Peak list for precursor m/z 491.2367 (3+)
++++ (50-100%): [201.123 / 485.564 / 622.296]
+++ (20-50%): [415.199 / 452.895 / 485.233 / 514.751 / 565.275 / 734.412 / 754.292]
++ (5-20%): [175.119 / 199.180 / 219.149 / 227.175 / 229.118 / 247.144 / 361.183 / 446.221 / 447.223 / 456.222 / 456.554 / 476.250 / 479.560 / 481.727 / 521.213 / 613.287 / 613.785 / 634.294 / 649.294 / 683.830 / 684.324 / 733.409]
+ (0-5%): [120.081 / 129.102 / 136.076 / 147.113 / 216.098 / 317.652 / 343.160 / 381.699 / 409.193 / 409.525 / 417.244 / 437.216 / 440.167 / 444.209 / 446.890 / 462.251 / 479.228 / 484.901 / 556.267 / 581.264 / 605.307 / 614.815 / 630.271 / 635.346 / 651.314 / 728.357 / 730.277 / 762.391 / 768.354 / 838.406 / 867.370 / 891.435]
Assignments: [(175.12, "y1"), (361.18, "y3"), (521.21, "y4"), (634.29, "y5"), (317.65, "y5^2"), (762.39, "y6"), (381.70, "y6^2"), (891.44, "y7"), (446.22, "y7^2"), (514.75, "y8^2"), (565.28, "y9^2"), (622.30, "y10^2"), (415.20, "y10^3"), (452.90, "y11^3"), (229.12, "b2"), (343.16, "b3"), (444.21, "b4"), (581.26, "b5"), (838.41, "b7"), (476.25, "b8^2"), (556.27, "b9^2"), (649.29, "b11^2"), (437.22, "y7-H2O^2"), (613.29, "y10-H2O^2"), (613.79, "y10-NH3^2"), (201.12, "a2"), (485.23, "parent-H2O^3"), (485.56, "parent-NH3^3"), (216.10, "NT internal")]
Proposed peptide: DLNTHEKLC[Carbamidomethyl]ADR (99%)
Mods: carbamidomethylation on C9
Explained intensity: 68%
Backbone bonds with an ion: 10 of 11
Precursor neutral mass: 1470.688 Da
Residues whose order the peaks leave open: A10-D11

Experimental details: The sample: run type: standard. Precursors were fragmented using HCD. Origin: chemical peptide synthesis.